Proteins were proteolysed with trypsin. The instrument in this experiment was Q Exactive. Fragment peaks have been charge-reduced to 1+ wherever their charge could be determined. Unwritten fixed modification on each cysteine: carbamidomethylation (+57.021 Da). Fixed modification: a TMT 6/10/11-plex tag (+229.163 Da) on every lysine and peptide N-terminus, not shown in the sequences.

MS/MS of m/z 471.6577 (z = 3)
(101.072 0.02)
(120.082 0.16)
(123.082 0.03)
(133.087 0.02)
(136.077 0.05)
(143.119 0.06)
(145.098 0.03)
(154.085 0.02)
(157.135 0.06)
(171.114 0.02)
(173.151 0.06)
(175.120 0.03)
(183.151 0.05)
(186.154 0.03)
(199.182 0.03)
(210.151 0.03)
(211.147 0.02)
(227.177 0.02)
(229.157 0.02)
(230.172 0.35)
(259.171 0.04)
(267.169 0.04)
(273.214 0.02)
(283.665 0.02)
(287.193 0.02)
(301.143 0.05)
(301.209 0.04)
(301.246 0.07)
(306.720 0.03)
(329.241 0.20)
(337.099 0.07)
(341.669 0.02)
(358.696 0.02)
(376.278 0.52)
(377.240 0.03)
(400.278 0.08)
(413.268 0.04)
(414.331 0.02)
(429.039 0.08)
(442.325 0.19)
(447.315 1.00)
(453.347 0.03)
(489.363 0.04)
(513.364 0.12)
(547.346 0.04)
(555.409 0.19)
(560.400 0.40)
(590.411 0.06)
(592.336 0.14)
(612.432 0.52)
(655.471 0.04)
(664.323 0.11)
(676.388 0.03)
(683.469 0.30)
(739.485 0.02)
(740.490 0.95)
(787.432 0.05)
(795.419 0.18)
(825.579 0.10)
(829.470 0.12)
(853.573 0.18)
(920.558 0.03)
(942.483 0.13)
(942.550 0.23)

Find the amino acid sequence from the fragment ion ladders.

With m/z 471.6577 and charge 3+, the precursor has a neutral mass of 1411.951 Da.

y series (read from the C-terminus; start 19.018, water plus a proton):
y1 376.278: +357.260 = K(+229.16)
y2 447.315: +71.037 = A
y3 560.400: +113.085 = L/I
Spacing between the final y ion and MH+: 852.56 = a gap, not read here

Start at 1.007 (a proton) and follow the b series from the N-terminus:
b1 329.241: +328.234 = V with the terminal +229.16
b2 442.325: +113.084 = L/I
b3 555.409: +113.084 = L/I
b4 612.432: +57.023 = G
b5 683.469: +71.037 = A
b6 740.490: +57.021 = G
b7 853.573: +113.083 = L/I
Mass difference, last b ion to MH+ minus H2O: 541.37 = a gap, not read here

Result: VLLGAGLLAK, 1411.953 Da (calculated). Telling L from I takes more than these masses.

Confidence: firm, 99%
Peak identities:
143.119,internal-LG-CO
171.114,internal-LG
199.182,internal-LL-CO
227.177,internal-LL
230.172,whole tag
301.246,a1
329.241,b1
376.278,y1
414.331,a2
442.325,b2
447.315,y2
555.409,b3
560.400,y3
612.432,b4
655.471,y4-H2O
683.469,b5
740.490,b6
825.579,a7
853.573,b7